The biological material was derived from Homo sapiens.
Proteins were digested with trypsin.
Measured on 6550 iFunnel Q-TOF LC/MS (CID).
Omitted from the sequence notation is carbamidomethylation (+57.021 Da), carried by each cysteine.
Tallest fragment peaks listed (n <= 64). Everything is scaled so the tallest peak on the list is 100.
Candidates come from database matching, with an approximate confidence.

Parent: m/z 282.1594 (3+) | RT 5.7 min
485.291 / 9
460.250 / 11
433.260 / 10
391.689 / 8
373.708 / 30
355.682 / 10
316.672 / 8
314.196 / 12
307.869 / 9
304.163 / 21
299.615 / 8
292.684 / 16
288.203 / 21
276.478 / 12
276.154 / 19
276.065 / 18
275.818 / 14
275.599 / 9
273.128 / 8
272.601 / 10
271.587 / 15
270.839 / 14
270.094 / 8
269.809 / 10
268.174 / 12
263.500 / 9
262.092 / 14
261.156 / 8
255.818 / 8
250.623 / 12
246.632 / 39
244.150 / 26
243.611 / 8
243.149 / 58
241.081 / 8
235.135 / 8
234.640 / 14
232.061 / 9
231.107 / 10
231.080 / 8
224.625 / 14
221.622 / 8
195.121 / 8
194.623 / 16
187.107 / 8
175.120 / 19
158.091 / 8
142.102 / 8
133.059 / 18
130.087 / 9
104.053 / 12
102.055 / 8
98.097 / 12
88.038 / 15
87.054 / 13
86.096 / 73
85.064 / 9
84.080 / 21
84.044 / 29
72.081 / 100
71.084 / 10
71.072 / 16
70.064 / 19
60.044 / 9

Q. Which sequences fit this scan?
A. LRDGVER - high, 95%

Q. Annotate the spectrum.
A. y1 175.120, y2 304.163, y4 460.250, b4^2 221.622, y1-NH3 158.091, precursor-H2O^3 276.154, immonium V 72.081, immonium E-H2O 84.044, immonium L/I 86.096, immonium D 88.038, immonium E 102.055